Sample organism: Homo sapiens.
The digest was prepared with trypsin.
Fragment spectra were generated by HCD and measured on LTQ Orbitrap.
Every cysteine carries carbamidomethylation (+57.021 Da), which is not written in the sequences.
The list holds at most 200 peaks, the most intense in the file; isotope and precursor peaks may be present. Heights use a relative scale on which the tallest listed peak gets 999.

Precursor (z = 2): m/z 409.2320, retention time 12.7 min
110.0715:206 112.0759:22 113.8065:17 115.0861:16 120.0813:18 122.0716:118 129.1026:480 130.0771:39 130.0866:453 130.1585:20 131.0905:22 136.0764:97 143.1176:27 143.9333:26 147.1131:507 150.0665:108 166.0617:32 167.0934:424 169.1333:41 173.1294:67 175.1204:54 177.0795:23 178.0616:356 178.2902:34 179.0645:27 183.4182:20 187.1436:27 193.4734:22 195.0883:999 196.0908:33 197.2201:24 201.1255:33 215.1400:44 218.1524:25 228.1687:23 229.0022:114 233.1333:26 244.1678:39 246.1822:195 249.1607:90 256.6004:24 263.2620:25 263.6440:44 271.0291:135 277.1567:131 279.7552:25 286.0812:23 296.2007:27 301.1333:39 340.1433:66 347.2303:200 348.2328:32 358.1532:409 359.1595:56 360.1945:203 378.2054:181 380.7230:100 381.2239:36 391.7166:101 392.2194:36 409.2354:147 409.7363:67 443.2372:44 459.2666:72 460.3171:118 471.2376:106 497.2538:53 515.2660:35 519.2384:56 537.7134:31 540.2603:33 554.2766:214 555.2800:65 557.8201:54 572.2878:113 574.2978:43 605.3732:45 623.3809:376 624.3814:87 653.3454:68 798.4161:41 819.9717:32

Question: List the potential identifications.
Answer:
1) GHYLTVK (0.99)

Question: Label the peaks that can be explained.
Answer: 110.0715 (immonium H); 129.1026 (y1-H2O+); 130.0866 (y1-NH3+); 131.0905 (y1-NH3+ iso1); 136.0764 (immonium Y); 147.1131 (y1+); 167.0934 (a2+); 173.1294 (TV-CO internal); 177.0795 (b2-H2O+); 187.1436 (LT-CO internal); 195.0883 (b2+); 196.0908 (b2+ iso1); 201.1255 (TV internal); 215.1400 (LT internal); 246.1822 (y2+); 249.1607 (YL-CO internal); 277.1567 (YL internal); 301.1333 (HY internal); 340.1433 (b3-H2O+); 347.2303 (y3+); 348.2328 (y3+ iso1); 358.1532 (b3+); 359.1595 (b3+ iso1); 360.1945 (YLT-H2O internal); 378.2054 (YLT internal); 380.7230 (y6++); 381.2239 (y6++ iso1); 409.2354 (prec++); 409.7363 (prec++ iso1); 460.3171 (y4+); 471.2376 (b4+); 515.2660 (HYLT internal); 554.2766 (b5-H2O+); 555.2800 (b5-H2O+ iso1); 572.2878 (b5+); 605.3732 (y5-H2O+); 623.3809 (y5+); 624.3814 (y5+ iso1); 653.3454 (b6-H2O+)